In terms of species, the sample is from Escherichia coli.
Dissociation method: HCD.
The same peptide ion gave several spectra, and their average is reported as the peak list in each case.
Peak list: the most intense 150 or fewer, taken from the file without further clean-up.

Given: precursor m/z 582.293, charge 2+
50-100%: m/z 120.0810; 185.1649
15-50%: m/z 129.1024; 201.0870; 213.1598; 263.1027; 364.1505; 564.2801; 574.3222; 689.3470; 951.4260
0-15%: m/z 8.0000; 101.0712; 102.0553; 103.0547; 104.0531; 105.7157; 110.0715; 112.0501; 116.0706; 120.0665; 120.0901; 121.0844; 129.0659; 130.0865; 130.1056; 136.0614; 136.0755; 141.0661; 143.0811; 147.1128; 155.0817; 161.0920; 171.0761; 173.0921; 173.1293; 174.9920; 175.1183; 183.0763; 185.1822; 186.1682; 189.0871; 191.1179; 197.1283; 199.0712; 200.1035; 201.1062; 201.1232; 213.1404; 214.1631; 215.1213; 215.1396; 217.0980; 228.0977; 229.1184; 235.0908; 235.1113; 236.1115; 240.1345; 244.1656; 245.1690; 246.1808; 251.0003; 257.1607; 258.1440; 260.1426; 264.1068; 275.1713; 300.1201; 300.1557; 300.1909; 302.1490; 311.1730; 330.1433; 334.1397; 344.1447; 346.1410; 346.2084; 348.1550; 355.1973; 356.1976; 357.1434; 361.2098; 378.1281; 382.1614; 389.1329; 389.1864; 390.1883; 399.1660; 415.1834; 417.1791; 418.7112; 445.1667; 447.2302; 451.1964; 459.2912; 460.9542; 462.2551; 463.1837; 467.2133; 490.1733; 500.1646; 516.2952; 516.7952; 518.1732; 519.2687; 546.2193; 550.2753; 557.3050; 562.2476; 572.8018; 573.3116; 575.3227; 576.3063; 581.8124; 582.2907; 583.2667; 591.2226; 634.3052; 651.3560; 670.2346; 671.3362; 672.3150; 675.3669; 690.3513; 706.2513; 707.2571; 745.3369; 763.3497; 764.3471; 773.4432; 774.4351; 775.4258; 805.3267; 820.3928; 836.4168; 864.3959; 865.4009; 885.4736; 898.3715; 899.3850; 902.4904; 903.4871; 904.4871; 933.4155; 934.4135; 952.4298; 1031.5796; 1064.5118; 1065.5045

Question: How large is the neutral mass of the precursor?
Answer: 1162.571 Da, i.e. (m/z − 1.00728) × 2.

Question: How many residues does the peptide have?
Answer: Residues: 11.

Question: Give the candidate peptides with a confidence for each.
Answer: VISTEGDTDVK, probability 0.99

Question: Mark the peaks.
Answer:
102.0553  Imm-E
129.1024  y1-H2O
130.0865  y1-NH3
130.1056  y1-H2O M+1
147.1128  y1
185.1649  a2
186.1682  a2 M+1
213.1598  b2
214.1631  b2 M+1
246.1808  y2
300.1909  b3
361.2098  y3
389.1329  internal-GDTD
462.2551  y4
467.2133  y9-H2O++
582.2907  precursor++
634.3052  y6
745.3369  y7-H2O
763.3497  y7
764.3471  y7 M+1
864.3959  y8
865.4009  y8 M+1
933.4155  y9-H2O
934.4135  y9-H2O M+1
951.4260  y9
952.4298  y9 M+1
1064.5118  y10
1065.5045  y10 M+1

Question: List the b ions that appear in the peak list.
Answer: b2 and b3.

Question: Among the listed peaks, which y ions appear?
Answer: y1, y2, y3, y4, y6, y7, y8, y9 and y10.